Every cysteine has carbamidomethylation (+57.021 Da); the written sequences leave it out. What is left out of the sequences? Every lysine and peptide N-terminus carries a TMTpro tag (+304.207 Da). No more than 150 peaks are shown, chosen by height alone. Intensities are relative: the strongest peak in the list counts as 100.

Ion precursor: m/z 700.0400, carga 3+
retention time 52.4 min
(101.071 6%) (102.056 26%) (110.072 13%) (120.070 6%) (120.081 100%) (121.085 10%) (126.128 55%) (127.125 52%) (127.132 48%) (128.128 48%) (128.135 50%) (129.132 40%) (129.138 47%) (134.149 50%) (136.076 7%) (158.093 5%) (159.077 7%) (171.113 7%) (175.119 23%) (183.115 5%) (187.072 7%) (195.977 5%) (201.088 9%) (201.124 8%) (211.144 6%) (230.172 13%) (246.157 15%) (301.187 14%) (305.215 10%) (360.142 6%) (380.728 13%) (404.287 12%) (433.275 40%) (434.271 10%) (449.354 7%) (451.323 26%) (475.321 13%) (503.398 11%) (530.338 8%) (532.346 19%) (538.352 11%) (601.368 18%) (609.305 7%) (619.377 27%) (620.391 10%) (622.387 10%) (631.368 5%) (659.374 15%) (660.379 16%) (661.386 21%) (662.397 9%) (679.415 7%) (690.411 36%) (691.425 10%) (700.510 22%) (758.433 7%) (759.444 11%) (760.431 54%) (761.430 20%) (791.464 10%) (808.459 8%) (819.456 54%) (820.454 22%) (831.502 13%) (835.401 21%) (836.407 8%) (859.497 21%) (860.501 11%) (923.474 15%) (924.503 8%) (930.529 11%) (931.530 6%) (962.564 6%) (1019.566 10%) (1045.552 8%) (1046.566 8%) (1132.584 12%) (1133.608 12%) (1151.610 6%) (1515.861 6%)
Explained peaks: 101.07 immonium Q, 102.06 immonium E, 120.08 immonium F, 121.09 immonium F M+1, 126.13 tag reporter, 127.13 tag reporter, 127.13 tag reporter, 128.13 tag reporter, 128.14 tag reporter, 129.13 tag reporter, 129.14 tag reporter, 134.15 tag reporter, 158.09 y1-NH3, 159.08 internal SA, 171.11 internal AV, 175.12 y1, 183.12 internal VT-H2O, 187.07 internal DA, 201.09 internal AE, 201.12 internal VT, 305.22 cleaved tag, 360.14 internal TEE, 433.28 b1, 530.34 y4, 532.35 b2, 601.37 b3-H2O, 619.38 b3, 659.37 y5, 690.41 b4, 760.43 y6, 761.43 y6 M+1, 791.46 a5, 819.46 b5, 820.45 b5 M+1, 859.50 y7, 860.50 y7 M+1, 930.53 y8, 931.53 y8 M+1, 1045.55 y9, 1132.58 y10
ID: QVSAEFSDAVTEEILR
Match probability: 99%
Close rivals: none in contention
Modified residues: only the fixed ones; Error: +3.2 ppm; Intensity explained: 70%; Cleavages seen: 13 of 15; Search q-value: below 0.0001; From protein: Prolyl 3-hydroxylase OGFOD1 (Ogfod1, Q3U0K8); Position in protein: 21-36; Taxon: Mus musculus; Neutral mass: 2097.098 Da
Likely also present: VAFGEDIDLPETFDAR [z=3] - 246.16 y2, 475.32 b2, 609.31 y5, 622.39 b3, 679.42 b4, 808.46 b5, 835.40 y7

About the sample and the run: The sample material stems from Mus musculus. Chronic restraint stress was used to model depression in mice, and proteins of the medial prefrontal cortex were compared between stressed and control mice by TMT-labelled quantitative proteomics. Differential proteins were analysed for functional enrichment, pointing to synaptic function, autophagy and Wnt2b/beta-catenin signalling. Sample conditions: material: medial prefrontal cortex. The peptides come from proteins digested with trypsin. Instrument = Orbitrap Fusion Lumos.